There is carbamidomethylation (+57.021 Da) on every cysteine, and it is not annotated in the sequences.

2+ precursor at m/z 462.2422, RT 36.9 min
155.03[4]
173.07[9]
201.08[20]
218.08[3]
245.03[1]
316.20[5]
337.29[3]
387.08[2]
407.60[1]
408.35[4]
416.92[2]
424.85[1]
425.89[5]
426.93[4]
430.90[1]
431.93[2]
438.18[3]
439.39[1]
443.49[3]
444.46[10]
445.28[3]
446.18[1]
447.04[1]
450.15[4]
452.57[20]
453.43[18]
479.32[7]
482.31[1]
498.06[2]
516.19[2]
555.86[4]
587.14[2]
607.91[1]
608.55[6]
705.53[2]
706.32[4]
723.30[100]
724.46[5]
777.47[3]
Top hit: AEDEAALAK(+6.02) - 99%
Mods: a heavy SILAC label on K9
Elemental formula: C32[13C]6H64N10O16
Theoretical neutral mass: 922.4703 Da
Matched intensity: 60%
Bond coverage: 5 of 8
Observed mass: 922.470 Da
Ion assignments: y3 (337.29) | y4 (408.35) | y5 (479.32) | y6 (608.55) | y7 (723.30) | b2 (201.08) | b3 (316.20) | y7-NH3 (706.32) | a2 (173.07) | y7 isotope (724.46)

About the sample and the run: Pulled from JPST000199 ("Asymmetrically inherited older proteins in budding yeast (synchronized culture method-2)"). Organism: Saccharomyces cerevisiae. Recorded for this sample: run type: fraction series; material: daughter cells; time: one synchronized cell cycle from virgin G1 cells; fraction: 2. The digesting enzyme was trypsin. Which instrument? LTQ Orbitrap. Fragment tolerance: 0.5 m/z.